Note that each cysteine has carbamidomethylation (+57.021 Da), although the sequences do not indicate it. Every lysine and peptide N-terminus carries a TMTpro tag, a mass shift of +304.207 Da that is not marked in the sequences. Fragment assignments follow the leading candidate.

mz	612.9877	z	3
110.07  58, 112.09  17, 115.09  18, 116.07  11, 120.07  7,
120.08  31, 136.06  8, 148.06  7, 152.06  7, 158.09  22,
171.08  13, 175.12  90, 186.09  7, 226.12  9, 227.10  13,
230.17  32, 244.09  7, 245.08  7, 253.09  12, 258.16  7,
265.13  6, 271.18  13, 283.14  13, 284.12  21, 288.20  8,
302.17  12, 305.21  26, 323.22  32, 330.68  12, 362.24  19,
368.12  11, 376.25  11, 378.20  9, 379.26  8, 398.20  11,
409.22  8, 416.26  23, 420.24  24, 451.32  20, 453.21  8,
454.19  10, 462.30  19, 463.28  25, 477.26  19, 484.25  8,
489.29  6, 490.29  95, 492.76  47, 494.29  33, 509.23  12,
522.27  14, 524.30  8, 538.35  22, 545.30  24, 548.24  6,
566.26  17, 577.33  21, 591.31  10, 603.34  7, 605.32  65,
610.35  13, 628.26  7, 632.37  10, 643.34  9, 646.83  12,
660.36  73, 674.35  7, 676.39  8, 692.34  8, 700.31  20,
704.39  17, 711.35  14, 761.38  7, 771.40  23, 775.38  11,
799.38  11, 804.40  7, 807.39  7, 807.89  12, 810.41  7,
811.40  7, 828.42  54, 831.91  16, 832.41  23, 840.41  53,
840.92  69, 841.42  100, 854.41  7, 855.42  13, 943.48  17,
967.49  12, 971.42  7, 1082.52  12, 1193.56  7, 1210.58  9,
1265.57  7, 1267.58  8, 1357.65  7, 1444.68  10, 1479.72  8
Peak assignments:
175.12: y1
828.42: y7
492.76: y8^2
120.08: imm(F)
305.21: whole tag
463.28: b2
545.30: y4
771.40: y6
416.26: y3
158.09: y1-17
284.12: GPE internal
112.09: imm(R-17)
711.35: b10^2
271.18: y2-17
610.35: b3
967.49: y8-17
1082.52: y9-17
646.83: b9^2
376.25: b1
775.38: b11^2
1444.68: y12-17
1210.58: y10-17
288.20: y2
484.25: y8-17^2
810.41: y7-18
811.40: y7-17
1357.65: y11-17
674.35: y5
Peptide matches:
1. ASFQDRGPEEQLR (99%)
Molecular formula: C72[13C]7H126N22[15N]2O26 | Calculated monoisotopic mass: 1835.9451 Da | Precursor error: -2.1 ppm | Share of listed intensity explained: 30% | Taxon: Homo sapiens | Observed mass: 1835.941 Da | Stretches of unproven order: Q4-D5

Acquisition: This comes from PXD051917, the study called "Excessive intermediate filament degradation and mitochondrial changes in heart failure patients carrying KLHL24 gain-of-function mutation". The sample is from Homo sapiens. Enzyme used for proteolysis: trypsin. Spectra were acquired by HCD fragmentation; the instrument was Orbitrap Exploris 480.